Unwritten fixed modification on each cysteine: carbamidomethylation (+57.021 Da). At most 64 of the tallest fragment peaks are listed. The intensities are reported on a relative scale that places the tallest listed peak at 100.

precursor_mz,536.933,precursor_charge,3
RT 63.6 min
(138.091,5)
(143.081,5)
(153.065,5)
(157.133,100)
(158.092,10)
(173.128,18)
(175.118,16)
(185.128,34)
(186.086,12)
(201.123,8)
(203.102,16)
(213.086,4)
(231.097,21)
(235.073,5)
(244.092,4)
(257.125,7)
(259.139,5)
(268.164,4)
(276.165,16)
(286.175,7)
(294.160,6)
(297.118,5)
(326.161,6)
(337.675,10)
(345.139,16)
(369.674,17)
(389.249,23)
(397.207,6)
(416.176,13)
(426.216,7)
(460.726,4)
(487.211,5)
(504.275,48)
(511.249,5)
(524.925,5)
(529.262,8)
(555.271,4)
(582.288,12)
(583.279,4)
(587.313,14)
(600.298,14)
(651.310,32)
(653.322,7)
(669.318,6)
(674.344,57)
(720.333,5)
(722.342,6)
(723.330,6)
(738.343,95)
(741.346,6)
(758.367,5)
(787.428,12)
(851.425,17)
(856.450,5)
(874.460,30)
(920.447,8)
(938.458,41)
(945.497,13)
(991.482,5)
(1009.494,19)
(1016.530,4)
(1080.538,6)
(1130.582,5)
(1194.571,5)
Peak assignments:
mz,ion
175.118,y1
276.165,y2
389.249,y3
504.275,y4
651.310,y5
326.161,y5(2+)
738.343,y6
369.674,y6(2+)
851.425,y7
426.216,y7(2+)
938.458,y8
1009.494,y9
1080.538,y10
1194.571,y11
185.128,b2
286.175,b3
529.262,b5
600.298,b6
758.367,b8
158.092,y1-NH3
259.139,y2-NH3
587.313,y5-CH4SO
294.160,y5-CH4SO(2+)
674.344,y6-CH4SO
720.333,y6-H2O
337.675,y6-CH4SO(2+)
787.428,y7-CH4SO
874.460,y8-CH4SO
920.447,y8-H2O
460.726,y8-H2O(2+)
945.497,y9-CH4SO
991.482,y9-H2O
1016.530,y10-CH4SO
1130.582,y11-CH4SO
268.164,b3-H2O
397.207,b4-H2O
511.249,b5-H2O
582.288,b6-H2O
653.322,b7-H2O
157.133,a2
143.081,AA internal
173.128,SL-CO internal
186.086,NA internal
201.123,SL internal
203.102,TE-CO internal
213.086,TE-H2O internal
231.097,TE internal
235.073,SM[Oxidation] internal
244.092,EN internal
257.125,NAA internal
345.139,TEN internal
416.176,TENA internal
Possible identities:
1) ALTENAASLSM[Oxidation]DLTR (0.99)
Theoretical neutral mass: 1607.7825 Da; Cleavages seen: 13 of 14; Order not fixed by the main ion series: A1-L2

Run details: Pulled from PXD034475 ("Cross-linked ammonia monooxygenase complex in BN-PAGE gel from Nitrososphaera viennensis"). Biological source: Nitrososphaera viennensis EN76. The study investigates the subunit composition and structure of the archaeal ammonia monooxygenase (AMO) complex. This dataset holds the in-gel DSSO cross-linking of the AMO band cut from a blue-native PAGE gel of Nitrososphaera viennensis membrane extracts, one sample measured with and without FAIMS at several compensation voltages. Sample details: strain: EN76; material: membrane protein complex (ammonia monooxygenase band); treatment: DSSO cross-linking; medium: freshwater medium with ammonium chloride and pyruvate, continuous culture; extract: DDM membrane extract, BN-PAGE band 7. Proteins were digested with trypsin. Measured on Q Exactive HF (HCD).